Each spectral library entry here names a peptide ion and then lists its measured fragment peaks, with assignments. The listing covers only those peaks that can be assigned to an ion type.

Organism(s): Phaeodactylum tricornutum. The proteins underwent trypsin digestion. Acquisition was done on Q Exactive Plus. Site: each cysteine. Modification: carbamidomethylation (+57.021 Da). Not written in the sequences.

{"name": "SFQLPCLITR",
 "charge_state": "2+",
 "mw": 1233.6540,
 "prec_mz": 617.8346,
 "peak_list": [
  {"mz": 86.097, "intensity": 48, "label": "Imm-L/I"},
  {"mz": 101.071, "intensity": 55, "label": "Imm-Q"},
  {"mz": 120.081, "intensity": 27, "label": "Imm-F"},
  {"mz": 158.092, "intensity": 3, "label": "y1-17"},
  {"mz": 175.119, "intensity": 16, "label": "y1"},
  {"mz": 187.144, "intensity": 2, "label": "int(IT-28)"},
  {"mz": 197.128, "intensity": 7, "label": "int(IT-18)"},
  {"mz": 207.112, "intensity": 55, "label": "a2"},
  {"mz": 214.155, "intensity": 10, "label": "int(QL-28)"},
  {"mz": 215.139, "intensity": 2, "label": "int(IT)"},
  {"mz": 217.097, "intensity": 2, "label": "b2-18"},
  {"mz": 235.107, "intensity": 22, "label": "b2"},
  {"mz": 242.149, "intensity": 5, "label": "int(QL)"},
  {"mz": 258.089, "intensity": 5, "label": "int(PC)"},
  {"mz": 276.134, "intensity": 6, "label": "int(FQ)"},
  {"mz": 276.166, "intensity": 6, "label": "y2"},
  {"mz": 363.165, "intensity": 19, "label": "b3"},
  {"mz": 371.174, "intensity": 8, "label": "int(LPC)"},
  {"mz": 380.212, "intensity": 11, "label": "y6(2+)"},
  {"mz": 389.251, "intensity": 3, "label": "y3"},
  {"mz": 484.259, "intensity": 4, "label": "int(LPCL)"},
  {"mz": 502.333, "intensity": 2, "label": "y4"},
  {"mz": 662.365, "intensity": 6, "label": "y5"},
  {"mz": 742.391, "intensity": 4, "label": "y6-17"},
  {"mz": 759.416, "intensity": 100, "label": "y6"},
  {"mz": 872.500, "intensity": 21, "label": "y7"},
  {"mz": 983.534, "intensity": 4, "label": "y8-17"},
  {"mz": 1000.559, "intensity": 12, "label": "y8"}
]}
Conf.: very strong

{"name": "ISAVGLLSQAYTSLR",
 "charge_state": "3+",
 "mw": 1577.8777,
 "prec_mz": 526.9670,
 "peak_list": [
  {"mz": 136.075, "intensity": 85, "label": "Imm-Y"},
  {"mz": 173.128, "intensity": 65, "label": "a2"},
  {"mz": 175.118, "intensity": 65, "label": "y1"},
  {"mz": 183.112, "intensity": 11, "label": "b2-18"},
  {"mz": 201.124, "intensity": 70, "label": "b2"},
  {"mz": 240.135, "intensity": 15, "label": "int(SAV-18)"},
  {"mz": 254.149, "intensity": 48, "label": "b3-18"},
  {"mz": 258.143, "intensity": 17, "label": "int(SAV)"},
  {"mz": 272.158, "intensity": 21, "label": "b3"},
  {"mz": 311.169, "intensity": 11, "label": "y5-18(2+)"},
  {"mz": 375.235, "intensity": 18, "label": "y3"},
  {"mz": 410.237, "intensity": 20, "label": "b5-18"},
  {"mz": 428.247, "intensity": 18, "label": "b5"},
  {"mz": 476.280, "intensity": 53, "label": "y4"},
  {"mz": 541.331, "intensity": 15, "label": "b6"},
  {"mz": 639.342, "intensity": 100, "label": "y5"},
  {"mz": 710.379, "intensity": 87, "label": "y6"},
  {"mz": 838.446, "intensity": 13, "label": "y7"},
  {"mz": 925.460, "intensity": 16, "label": "y8"}
]}
Conf.: very strong

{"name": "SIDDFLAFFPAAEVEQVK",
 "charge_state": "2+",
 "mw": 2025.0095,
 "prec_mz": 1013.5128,
 "peak_list": [
  {"mz": 147.113, "intensity": 4, "label": "y1"},
  {"mz": 173.128, "intensity": 25, "label": "a2"},
  {"mz": 183.112, "intensity": 5, "label": "b2-18"},
  {"mz": 201.123, "intensity": 20, "label": "b2"},
  {"mz": 228.134, "intensity": 5, "label": "int(QV)"},
  {"mz": 235.107, "intensity": 4, "label": "int(DF-28)"},
  {"mz": 240.134, "intensity": 5, "label": "int(PAA)"},
  {"mz": 258.107, "intensity": 5, "label": "int(EQ)"},
  {"mz": 263.101, "intensity": 6, "label": "int(DF)"},
  {"mz": 316.152, "intensity": 4, "label": "b3"},
  {"mz": 332.195, "intensity": 10, "label": "int(FLA)"},
  {"mz": 357.176, "intensity": 4, "label": "int(VEQ)"},
  {"mz": 369.175, "intensity": 18, "label": "int(PAAE)"},
  {"mz": 374.242, "intensity": 10, "label": "y3"},
  {"mz": 376.185, "intensity": 7, "label": "int(DFL)"},
  {"mz": 378.127, "intensity": 20, "label": "int(DDF)"},
  {"mz": 413.165, "intensity": 12, "label": "b4-18"},
  {"mz": 431.176, "intensity": 15, "label": "b4"},
  {"mz": 468.241, "intensity": 17, "label": "int(PAAEV)"},
  {"mz": 485.272, "intensity": 5, "label": "y4-18"},
  {"mz": 491.214, "intensity": 13, "label": "int(IDDF)"},
  {"mz": 503.282, "intensity": 20, "label": "y4"},
  {"mz": 550.249, "intensity": 6, "label": "a5"},
  {"mz": 560.233, "intensity": 30, "label": "b5-18"},
  {"mz": 578.244, "intensity": 17, "label": "b5"},
  {"mz": 597.285, "intensity": 12, "label": "int(PAAEVE)"},
  {"mz": 602.343, "intensity": 15, "label": "y5"},
  {"mz": 673.322, "intensity": 12, "label": "b6-18"},
  {"mz": 731.390, "intensity": 5, "label": "y6"},
  {"mz": 744.351, "intensity": 11, "label": "b7-18"},
  {"mz": 802.423, "intensity": 13, "label": "y7"},
  {"mz": 970.520, "intensity": 100, "label": "y9"},
  {"mz": 1117.587, "intensity": 50, "label": "y10"},
  {"mz": 1264.654, "intensity": 38, "label": "y11"},
  {"mz": 1335.684, "intensity": 33, "label": "y12"},
  {"mz": 1448.772, "intensity": 16, "label": "y13"}
]}
Conf.: very strong

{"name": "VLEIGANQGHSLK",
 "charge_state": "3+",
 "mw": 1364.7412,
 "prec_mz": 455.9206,
 "peak_list": [
  {"mz": 101.071, "intensity": 34, "label": "Imm-Q"},
  {"mz": 102.055, "intensity": 29, "label": "Imm-E"},
  {"mz": 110.071, "intensity": 59, "label": "Imm-H"},
  {"mz": 129.102, "intensity": 100, "label": "y1-18"},
  {"mz": 130.086, "intensity": 33, "label": "y1-17"},
  {"mz": 147.112, "intensity": 44, "label": "y1"},
  {"mz": 185.164, "intensity": 72, "label": "a2"},
  {"mz": 213.158, "intensity": 30, "label": "b2"},
  {"mz": 260.196, "intensity": 11, "label": "y2"},
  {"mz": 342.200, "intensity": 16, "label": "b3"},
  {"mz": 347.228, "intensity": 10, "label": "y3"},
  {"mz": 541.306, "intensity": 18, "label": "y5"},
  {"mz": 783.404, "intensity": 11, "label": "y7"},
  {"mz": 911.467, "intensity": 24, "label": "y9"}
]}
Conf.: very strong

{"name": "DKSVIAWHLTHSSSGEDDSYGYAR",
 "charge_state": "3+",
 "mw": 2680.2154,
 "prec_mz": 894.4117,
 "peak_list": [
  {"mz": 187.107, "intensity": 11, "label": "int(SV)"},
  {"mz": 226.118, "intensity": 80, "label": "b2-18"},
  {"mz": 239.113, "intensity": 12, "label": "int(TH)"},
  {"mz": 244.128, "intensity": 63, "label": "b2"},
  {"mz": 251.148, "intensity": 15, "label": "int(HL)"},
  {"mz": 300.190, "intensity": 11, "label": "int(SVI)"},
  {"mz": 313.148, "intensity": 39, "label": "b3-18"},
  {"mz": 324.144, "intensity": 23, "label": "int(WH)"},
  {"mz": 331.160, "intensity": 40, "label": "b3"},
  {"mz": 352.197, "intensity": 11, "label": "int(HLT)"},
  {"mz": 371.226, "intensity": 11, "label": "int(SVIA)"},
  {"mz": 395.182, "intensity": 31, "label": "int(AWH)"},
  {"mz": 402.233, "intensity": 11, "label": "a4"},
  {"mz": 412.218, "intensity": 15, "label": "b4-18"},
  {"mz": 430.229, "intensity": 23, "label": "b4"},
  {"mz": 466.241, "intensity": 19, "label": "y4"},
  {"mz": 508.263, "intensity": 25, "label": "int(IAWH)"},
  {"mz": 515.316, "intensity": 13, "label": "a5"},
  {"mz": 543.310, "intensity": 12, "label": "b5"},
  {"mz": 614.346, "intensity": 11, "label": "b6"},
  {"mz": 629.299, "intensity": 15, "label": "y5"},
  {"mz": 716.333, "intensity": 86, "label": "y6"},
  {"mz": 756.802, "intensity": 15, "label": "y14-18(2+)"},
  {"mz": 765.809, "intensity": 24, "label": "y14(2+)"},
  {"mz": 816.326, "intensity": 11, "label": "y15(2+)"},
  {"mz": 831.355, "intensity": 50, "label": "y7"},
  {"mz": 872.872, "intensity": 22, "label": "y16(2+)"},
  {"mz": 932.391, "intensity": 18, "label": "y17-18(2+)"},
  {"mz": 937.488, "intensity": 12, "label": "b8"},
  {"mz": 941.397, "intensity": 51, "label": "y17(2+)"},
  {"mz": 946.378, "intensity": 27, "label": "y8"},
  {"mz": 1025.934, "intensity": 16, "label": "y18-17(2+)"},
  {"mz": 1034.442, "intensity": 43, "label": "y18(2+)"},
  {"mz": 1050.563, "intensity": 10, "label": "b9"},
  {"mz": 1060.959, "intensity": 15, "label": "y19-18(2+)"},
  {"mz": 1069.960, "intensity": 59, "label": "y19(2+)"},
  {"mz": 1117.507, "intensity": 14, "label": "y20-18(2+)"},
  {"mz": 1126.503, "intensity": 68, "label": "y20(2+)"},
  {"mz": 1132.444, "intensity": 37, "label": "y10"},
  {"mz": 1151.618, "intensity": 12, "label": "b10"},
  {"mz": 1176.032, "intensity": 28, "label": "y21(2+)"},
  {"mz": 1210.549, "intensity": 14, "label": "y22-18(2+)"},
  {"mz": 1306.511, "intensity": 74, "label": "y12"},
  {"mz": 1393.543, "intensity": 100, "label": "y13"},
  {"mz": 1530.603, "intensity": 56, "label": "y14"},
  {"mz": 1613.652, "intensity": 12, "label": "y15-18"},
  {"mz": 1631.652, "intensity": 79, "label": "y15"},
  {"mz": 1744.728, "intensity": 35, "label": "y16"},
  {"mz": 1881.798, "intensity": 10, "label": "y17"}
]}
Conf.: very strong